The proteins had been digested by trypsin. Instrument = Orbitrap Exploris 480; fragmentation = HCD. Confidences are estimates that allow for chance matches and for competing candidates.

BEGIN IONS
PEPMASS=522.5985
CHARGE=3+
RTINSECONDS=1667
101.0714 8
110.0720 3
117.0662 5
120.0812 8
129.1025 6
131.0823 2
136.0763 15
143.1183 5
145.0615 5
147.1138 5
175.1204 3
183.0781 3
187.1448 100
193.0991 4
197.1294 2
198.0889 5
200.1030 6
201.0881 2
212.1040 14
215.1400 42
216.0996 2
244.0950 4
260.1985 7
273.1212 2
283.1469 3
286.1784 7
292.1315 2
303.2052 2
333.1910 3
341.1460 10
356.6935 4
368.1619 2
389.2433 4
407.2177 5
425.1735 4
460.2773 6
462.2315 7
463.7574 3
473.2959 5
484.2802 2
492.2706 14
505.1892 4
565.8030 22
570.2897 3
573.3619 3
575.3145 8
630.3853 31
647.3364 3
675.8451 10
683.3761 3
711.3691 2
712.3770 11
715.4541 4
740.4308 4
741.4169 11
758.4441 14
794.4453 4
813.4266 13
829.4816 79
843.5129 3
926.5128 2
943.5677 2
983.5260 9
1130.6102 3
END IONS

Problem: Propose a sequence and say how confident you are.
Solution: GSAGYFGLTHLEASR
Match confidence: 99%

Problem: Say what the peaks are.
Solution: immonium H at 110.07 | a2 at 117.07 | immonium F at 120.08 | immonium Y at 136.08 | b2 at 145.06 | y1 at 175.12 | b3-H2O at 198.09 | b3 at 216.10 | b4 at 273.12 | internal AGY at 292.13 | y3 at 333.19 | y6++ at 356.69 | internal GYF at 368.16 | y7++ at 407.22 | y4 at 462.23 | y8++ at 463.76 | y9++ at 492.27 | y10++ at 565.80 | y5 at 575.31 | y11++ at 647.34 | y12++ at 675.85 | y13++ at 711.37 | y6 at 712.38 | y7 at 813.43 | y8 at 926.51 | y9 at 983.53 | y10 at 1130.61
Probable second peptide in the scan: TLAQGLAELK, charge 2, m/z 522.31; its peaks: y1 at 147.11 | b2 at 215.14 | y2 at 260.20 | b3 at 286.18 | y3 at 389.24 | y4 at 460.28 | y5 at 573.36 | y6 at 630.39 | y7 at 758.44 | y8 at 829.48